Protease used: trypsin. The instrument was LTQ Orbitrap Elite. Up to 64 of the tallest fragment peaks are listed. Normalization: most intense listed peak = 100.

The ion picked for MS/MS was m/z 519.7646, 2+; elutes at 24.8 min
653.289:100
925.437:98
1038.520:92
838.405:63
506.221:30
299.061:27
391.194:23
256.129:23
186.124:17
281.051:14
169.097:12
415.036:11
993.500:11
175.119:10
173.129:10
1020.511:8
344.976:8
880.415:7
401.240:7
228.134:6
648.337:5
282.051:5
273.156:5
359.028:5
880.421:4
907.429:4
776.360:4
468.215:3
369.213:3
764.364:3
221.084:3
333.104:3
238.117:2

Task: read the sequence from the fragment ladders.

With m/z 519.7646 and charge 2+, the precursor has a neutral mass of 1037.515 Da.

Here is the y series, read from the C-terminus and starting from water plus a proton (19.018):
y1 175.119: +156.101 = R
y3 391.194: +216.075 = a gap that could be D + T, or E + S
y4 506.221: +115.027 = D
y5 653.289: +147.068 = F
y6 838.405: +185.116 = K(+57.02)
y7 925.437: +87.032 = S
Going from the last y ion to the whole peptide (MH+): 113.08 = L/I

Sequence with mass gaps: LSK(cam)FD[gap 216.075]R. Any L could be I.

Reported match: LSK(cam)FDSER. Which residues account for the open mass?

216.075 = SE (calculated 216.075)
Its calculated mass is 1037.514 Da, and the precursor gives 1037.515.

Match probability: 0.90
Annotated peaks: 175.119: y1; 391.194: y3; 506.221: y4; 653.289: y5; 838.405: y6; 925.437: y7; 648.337: b5; 907.429: y7-H2O; 369.213: b3-NH3; 173.129: a2; 1038.520: precursor; 273.156: int(SK(cam))